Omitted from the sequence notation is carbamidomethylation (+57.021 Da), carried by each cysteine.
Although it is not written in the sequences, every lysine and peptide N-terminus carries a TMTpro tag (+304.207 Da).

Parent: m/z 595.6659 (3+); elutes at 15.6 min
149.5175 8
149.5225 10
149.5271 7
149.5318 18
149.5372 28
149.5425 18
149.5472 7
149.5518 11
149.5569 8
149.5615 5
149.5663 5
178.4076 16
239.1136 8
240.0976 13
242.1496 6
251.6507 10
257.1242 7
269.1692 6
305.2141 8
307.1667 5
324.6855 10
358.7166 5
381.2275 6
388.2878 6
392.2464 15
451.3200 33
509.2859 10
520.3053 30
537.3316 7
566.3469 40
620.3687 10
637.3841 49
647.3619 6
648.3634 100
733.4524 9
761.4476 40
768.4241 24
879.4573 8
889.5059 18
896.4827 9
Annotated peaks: int. QI 242.1496, int. QQ 257.1242, cleaved tag 305.2141, b1 392.2464, y1 451.3200, b2 520.3053, y2 566.3469, a3 620.3687, y3 637.3841, b3 648.3634, a4 733.4524, b4 761.4476, y4 768.4241, y5-NH3 879.4573, b5 889.5059, y5 896.4827
Sequences that fit:
  SQQIQQMADK - confident, 99%
PTMs: only the fixed ones | Calculated monoisotopic mass: 1783.9748 Da | Share of listed intensity explained: 63% | Neutral mass: 1783.976 Da | Residues the ladder does not order: none

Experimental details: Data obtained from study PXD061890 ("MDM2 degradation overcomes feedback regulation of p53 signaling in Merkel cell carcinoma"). The analysed material came from Homo sapiens. Peptides were generated by digestion with trypsin. MS/MS on Orbitrap Fusion Lumos, fragmentation by HCD.